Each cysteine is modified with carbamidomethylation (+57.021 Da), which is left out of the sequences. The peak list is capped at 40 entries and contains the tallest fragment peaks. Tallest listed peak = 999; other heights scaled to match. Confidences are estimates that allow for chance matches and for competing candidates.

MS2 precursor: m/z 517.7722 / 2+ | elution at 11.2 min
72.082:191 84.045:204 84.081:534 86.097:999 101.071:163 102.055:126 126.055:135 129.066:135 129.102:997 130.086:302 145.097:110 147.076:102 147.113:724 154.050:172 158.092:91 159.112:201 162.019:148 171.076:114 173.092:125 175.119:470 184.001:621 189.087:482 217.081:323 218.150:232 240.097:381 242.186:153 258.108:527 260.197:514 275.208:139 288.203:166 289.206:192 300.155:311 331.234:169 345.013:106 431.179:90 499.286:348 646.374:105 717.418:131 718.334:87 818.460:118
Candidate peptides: {"SETAEELKK": 0.99}
Mods: none
Theoretical neutral mass: 1033.5292 Da
Precursor error: +0.7 ppm
Share of listed intensity explained: 47%
Backbone bonds with an ion: 5 of 8
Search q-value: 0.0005
Protein's organism: Homo sapiens
Measured neutral mass: 1033.530 Da
Annotation:
72.082 191 ?
84.045 204 imm E-H2O
84.081 534 imm K-NH3
86.097 999 imm L/I
101.071 163 ?
102.055 126 imm E
126.055 135 ?
129.066 135 ?
129.102 997 y1-H2O
130.086 302 y1-NH3
145.097 110 ?
147.076 102 ?
147.113 724 y1
154.050 172 ?
158.092 91 ?
159.112 201 ?
162.019 148 ?
171.076 114 ?
173.092 125 ?
175.119 470 ?
184.001 621 ?
189.087 482 a2
217.081 323 b2
218.150 232 ?
240.097 381 ?
242.186 153 ?
258.108 527 ?
260.197 514 ?
275.208 139 y2
288.203 166 ?
289.206 192 ?
300.155 311 ?
331.234 169 ?
345.013 106 ?
431.179 90 int. ETAE
499.286 348 ?
646.374 105 y5
717.418 131 y6
718.334 87 ?
818.460 118 y7

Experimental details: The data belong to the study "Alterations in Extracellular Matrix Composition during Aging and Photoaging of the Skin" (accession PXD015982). Source species: Homo sapiens. The sample: material: skin, hip; extract: cellular fraction (NaCl/CHAPS). Proteins were digested with trypsin. Instrument of acquisition: LTQ Orbitrap Velos.